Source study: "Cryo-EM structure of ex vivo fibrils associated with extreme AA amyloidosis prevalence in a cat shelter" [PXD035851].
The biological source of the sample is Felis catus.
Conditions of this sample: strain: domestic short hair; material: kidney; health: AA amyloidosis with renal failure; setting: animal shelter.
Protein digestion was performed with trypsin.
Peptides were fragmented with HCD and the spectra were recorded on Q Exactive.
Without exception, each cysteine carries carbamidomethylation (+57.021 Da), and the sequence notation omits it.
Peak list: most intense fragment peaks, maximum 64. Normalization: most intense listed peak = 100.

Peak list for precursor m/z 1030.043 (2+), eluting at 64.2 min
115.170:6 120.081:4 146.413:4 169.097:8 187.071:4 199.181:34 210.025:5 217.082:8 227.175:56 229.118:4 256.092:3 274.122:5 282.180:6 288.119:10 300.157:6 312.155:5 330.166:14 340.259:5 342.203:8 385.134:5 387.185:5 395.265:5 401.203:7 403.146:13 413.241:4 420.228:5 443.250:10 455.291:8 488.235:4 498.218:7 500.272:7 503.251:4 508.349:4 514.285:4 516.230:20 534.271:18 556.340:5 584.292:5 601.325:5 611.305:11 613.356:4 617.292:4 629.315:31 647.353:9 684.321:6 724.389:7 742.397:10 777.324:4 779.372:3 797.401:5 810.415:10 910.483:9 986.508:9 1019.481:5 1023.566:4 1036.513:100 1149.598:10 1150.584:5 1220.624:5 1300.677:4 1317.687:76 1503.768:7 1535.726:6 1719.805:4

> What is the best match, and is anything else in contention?
ILIDTGEPAIPEYINCLK 0.99

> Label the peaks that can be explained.
mz,ion
169.10,int PA
187.07,int GE
199.18,a2
217.08,int DT
227.18,b2
229.12,int ID
274.12,int CL
282.18,int PAI
288.12,int TGE
312.16,int IDT-H2O
330.17,int IDT
340.26,b3
342.20,int LID
387.19,int IDTG
403.15,int DTGE
420.23,y3
443.25,int LIDT
455.29,b4
503.25,int IPEY
534.27,y4
556.34,b5
613.36,b6
617.29,int PEYIN
647.35,y5
724.39,b7-H2O
742.40,b7
777.32,int PEYINC
810.42,y6
910.48,b9
1019.48,y8-NH3
1023.57,b10
1036.51,y8
1149.60,y9
1220.62,y10
1317.69,y11
1503.77,y13
1719.81,y15

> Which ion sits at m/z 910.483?
It is b9 at m/z 910.483: the first 9 residues (ILIDTGEPA), charge 1+.

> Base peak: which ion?
m/z 1036.513 is labelled y8, which refers to the last 8 residues (PEYINCLK), charge 1+.